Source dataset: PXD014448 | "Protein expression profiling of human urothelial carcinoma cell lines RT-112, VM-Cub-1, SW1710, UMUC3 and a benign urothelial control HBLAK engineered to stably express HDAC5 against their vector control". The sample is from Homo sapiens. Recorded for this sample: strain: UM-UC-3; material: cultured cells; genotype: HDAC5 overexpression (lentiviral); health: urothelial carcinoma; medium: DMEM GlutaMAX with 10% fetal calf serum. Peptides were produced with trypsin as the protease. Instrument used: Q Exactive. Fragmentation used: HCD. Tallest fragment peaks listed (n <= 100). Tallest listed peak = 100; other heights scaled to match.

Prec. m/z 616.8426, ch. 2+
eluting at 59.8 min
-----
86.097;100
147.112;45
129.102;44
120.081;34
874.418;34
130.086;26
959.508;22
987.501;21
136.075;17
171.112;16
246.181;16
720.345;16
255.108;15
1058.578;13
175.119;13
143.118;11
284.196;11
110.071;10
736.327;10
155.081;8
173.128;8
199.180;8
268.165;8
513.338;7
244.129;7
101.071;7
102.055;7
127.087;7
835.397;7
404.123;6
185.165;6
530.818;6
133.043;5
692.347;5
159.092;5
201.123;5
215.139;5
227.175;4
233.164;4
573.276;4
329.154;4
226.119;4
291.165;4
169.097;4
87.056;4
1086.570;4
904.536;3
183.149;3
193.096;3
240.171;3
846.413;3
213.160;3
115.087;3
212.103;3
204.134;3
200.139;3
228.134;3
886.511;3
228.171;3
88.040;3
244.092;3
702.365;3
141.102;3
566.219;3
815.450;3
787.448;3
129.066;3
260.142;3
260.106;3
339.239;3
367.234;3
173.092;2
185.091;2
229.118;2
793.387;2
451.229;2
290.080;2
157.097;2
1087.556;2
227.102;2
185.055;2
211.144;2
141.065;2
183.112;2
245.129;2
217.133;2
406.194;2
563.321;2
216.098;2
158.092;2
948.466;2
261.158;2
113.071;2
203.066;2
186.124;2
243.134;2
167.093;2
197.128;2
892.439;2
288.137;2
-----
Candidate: [+57.0215]-DRPFFPGLVK, 0.75; alternatively D[+57.0215]RPFFPGLVK, 0.15
Interpreted peaks (best match):
y1	147.112
y2	246.181
y5	513.338
y9^2+	530.818
b2	329.154
b4	573.276
b5	720.345
b7	874.418
b8	987.501
b9	1086.570
y1-H2O	129.102
y1-NH3	130.086
y2-H2O	228.171
a5	692.347
a8	959.508
a9	1058.578
int. PG-CO	127.087
int. GL-CO	143.118
int. PG	155.081
int. GL	171.112
int. LV-CO	185.165
int. LV	213.160
int. PF-CO	217.133
int. PF	245.129
int. PGL	268.165
int. PGLV	367.234
imm(L/I)	86.097
imm(D)	88.040
imm(F)	120.081